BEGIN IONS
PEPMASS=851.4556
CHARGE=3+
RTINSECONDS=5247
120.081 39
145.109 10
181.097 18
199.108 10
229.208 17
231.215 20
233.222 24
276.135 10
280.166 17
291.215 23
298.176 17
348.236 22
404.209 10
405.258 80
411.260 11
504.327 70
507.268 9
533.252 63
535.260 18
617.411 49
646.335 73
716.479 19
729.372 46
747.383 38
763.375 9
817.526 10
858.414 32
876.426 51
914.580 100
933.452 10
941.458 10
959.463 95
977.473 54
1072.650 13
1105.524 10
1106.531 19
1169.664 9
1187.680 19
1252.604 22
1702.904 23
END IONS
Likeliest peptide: [iTRAQ4plex]-MQELTETFQIDGTPTVIVGGK[iTRAQ4plex]
Reliability: 99%
Modified residues: an iTRAQ 4-plex tag on the N-terminus and an iTRAQ 4-plex tag on K21; Elemental formula: C107[13C]6H186N26[15N]2O36S; Calculated monoisotopic mass: 2551.3447 Da; Mass error: +0.1 ppm; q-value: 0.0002; Measured neutral mass: 2551.345 Da; Stretches of unproven order: M1-Q2, F8-Q9, G12-T13
Annotation: imm(F) (120.081), cleaved tag (145.109), int(TP-H2O) (181.097), int(TP) (199.108), int(FQ) (276.135), int(PTV-H2O) (280.166), y1 (291.215), int(PTV) (298.176), y2 (348.236), b2 (404.209), y3 (405.258), int(PTVI) (411.260), y4 (504.327), b3 (533.252), y5 (617.411), b4 (646.335), y6 (716.479), b5-H2O (729.372), b5 (747.383), y7 (817.526), b6-H2O (858.414), b6 (876.426), y8 (914.580), b7-H2O (959.463), b7 (977.473), y10 (1072.650), b8-H2O (1106.531), y11-H2O (1169.664), y11 (1187.680), b9 (1252.604)

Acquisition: Source organism: Neisseria gonorrhoeae. Recorded for this sample: material: cells; medium: GC agar; time: 20 h growth; extract: whole-cell lysate, tryptic peptides; itraq channels: reference strain ATCC 49226 (114) and three cephalosporin-resistant clinical isolates (115, 116, 117). Proteolysis was carried out with trypsin. Instrument | Q Exactive.